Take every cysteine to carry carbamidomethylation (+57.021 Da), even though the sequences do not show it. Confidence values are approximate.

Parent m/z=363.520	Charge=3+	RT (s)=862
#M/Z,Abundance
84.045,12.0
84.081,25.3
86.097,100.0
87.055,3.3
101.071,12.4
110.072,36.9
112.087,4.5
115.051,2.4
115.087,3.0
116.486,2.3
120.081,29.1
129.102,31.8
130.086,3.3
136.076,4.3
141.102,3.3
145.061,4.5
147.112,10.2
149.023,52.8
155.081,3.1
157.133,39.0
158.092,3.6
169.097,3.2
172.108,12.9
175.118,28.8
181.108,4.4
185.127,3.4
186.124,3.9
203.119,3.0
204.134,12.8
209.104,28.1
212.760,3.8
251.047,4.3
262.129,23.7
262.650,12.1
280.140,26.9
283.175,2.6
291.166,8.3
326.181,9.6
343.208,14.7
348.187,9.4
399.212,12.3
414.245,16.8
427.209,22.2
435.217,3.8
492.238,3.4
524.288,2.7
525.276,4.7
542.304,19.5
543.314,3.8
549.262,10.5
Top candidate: HAAFLGGSGSGK [very strong]
Modified residues: none
Molecular formula: C47H73N15O15
Matched intensity: 59%
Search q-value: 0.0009
Order not fixed by the main ion series: H1-A2
Assigned peaks:
- y1, 147.112
- y2, 204.134
- y3, 291.166
- y4, 348.187
- y5, 435.217
- y6, 492.238
- y7, 549.262
- b2, 209.104
- b3, 280.140
- b4, 427.209
- y1-H2O, 129.102
- y1-NH3, 130.086
- y2-H2O, 186.124
- b3-H2O, 262.129
- a2, 181.108
- a4, 399.212
- internal GG-CO, 87.055
- internal GG, 115.051
- internal GS, 145.061
- immonium K-NH3, 84.081
- immonium L/I, 86.097
- immonium H, 110.072
- immonium F, 120.081

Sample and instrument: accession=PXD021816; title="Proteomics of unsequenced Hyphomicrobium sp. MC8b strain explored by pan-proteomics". Taxonomy: Hyphomicrobium sp. MC8b. Conditions of this sample: strain: MC8b; material: cells; medium: mineral minimal medium; time: exponential phase; genome: PRJEB40967. The digesting enzyme was trypsin. The instrument used was Q Exactive HF.